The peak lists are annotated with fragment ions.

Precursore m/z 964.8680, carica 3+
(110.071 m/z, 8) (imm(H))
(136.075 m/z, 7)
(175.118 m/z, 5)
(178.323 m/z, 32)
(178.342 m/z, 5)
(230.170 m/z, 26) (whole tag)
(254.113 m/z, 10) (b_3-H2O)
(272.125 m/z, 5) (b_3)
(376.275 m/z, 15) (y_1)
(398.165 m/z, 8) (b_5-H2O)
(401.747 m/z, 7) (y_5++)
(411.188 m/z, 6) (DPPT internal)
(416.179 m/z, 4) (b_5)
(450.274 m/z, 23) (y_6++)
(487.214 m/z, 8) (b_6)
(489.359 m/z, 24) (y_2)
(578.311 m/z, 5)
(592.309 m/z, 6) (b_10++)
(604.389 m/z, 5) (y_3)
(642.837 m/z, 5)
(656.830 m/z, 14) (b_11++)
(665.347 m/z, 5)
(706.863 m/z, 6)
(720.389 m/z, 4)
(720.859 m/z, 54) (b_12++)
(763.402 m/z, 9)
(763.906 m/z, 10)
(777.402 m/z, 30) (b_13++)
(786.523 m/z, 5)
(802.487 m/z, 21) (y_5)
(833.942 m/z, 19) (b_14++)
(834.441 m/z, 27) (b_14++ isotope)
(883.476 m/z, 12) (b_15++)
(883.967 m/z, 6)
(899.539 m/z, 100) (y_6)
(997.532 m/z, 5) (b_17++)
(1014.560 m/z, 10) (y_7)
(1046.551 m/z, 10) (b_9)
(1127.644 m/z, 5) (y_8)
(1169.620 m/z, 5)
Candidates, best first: {"[+42.0106]-ASASGAMAK[+229.1629]HEQILVLDPPTDLK[+229.1629]": "99%"}
Molecular formula: C122[13C]8H216N30[15N]2O39S | Bond coverage: 16 of 22 | Observed mass: 2891.582 Da

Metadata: Taxon: Homo sapiens. Experimental condition: material: cultured cells. The peptides result from digestion with trypsin. MS2 spectra: HCD, acquired on Orbitrap Fusion Lumos.